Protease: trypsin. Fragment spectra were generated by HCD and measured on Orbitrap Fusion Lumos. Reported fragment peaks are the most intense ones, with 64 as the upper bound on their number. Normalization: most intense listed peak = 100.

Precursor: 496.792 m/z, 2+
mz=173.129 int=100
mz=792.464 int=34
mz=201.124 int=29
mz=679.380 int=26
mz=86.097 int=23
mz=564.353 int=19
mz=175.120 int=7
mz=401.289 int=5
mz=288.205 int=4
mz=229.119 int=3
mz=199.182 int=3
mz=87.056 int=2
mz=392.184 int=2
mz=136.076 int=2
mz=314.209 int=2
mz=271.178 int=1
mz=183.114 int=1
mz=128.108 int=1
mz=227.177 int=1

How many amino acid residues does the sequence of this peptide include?
Residues: 8.

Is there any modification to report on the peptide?
None.

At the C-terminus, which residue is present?
It is arginine (R).

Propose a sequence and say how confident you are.
SLLDYLIR (prob. 0.99)

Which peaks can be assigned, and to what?
imm(L/I) 86.097 | imm(Y) 136.076 | a(2) 173.129 | y(1) 175.120 | b(2)-H2O 183.114 | int(LL-CO) 199.182 | b(2) 201.124 | int(LL) 227.177 | int(LD) 229.119 | y(2)-NH3 271.178 | y(2) 288.205 | b(3) 314.209 | int(LDY) 392.184 | y(3) 401.289 | y(4) 564.353 | y(5) 679.380 | y(6) 792.464

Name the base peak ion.
m/z 173.129 is assigned as a(2), that is, the first 2 residues (SL), charge 1+, minus CO.

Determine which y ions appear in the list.
y1, y2, y3, y4, y5 and y6.

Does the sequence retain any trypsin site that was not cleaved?
Zero missed sites.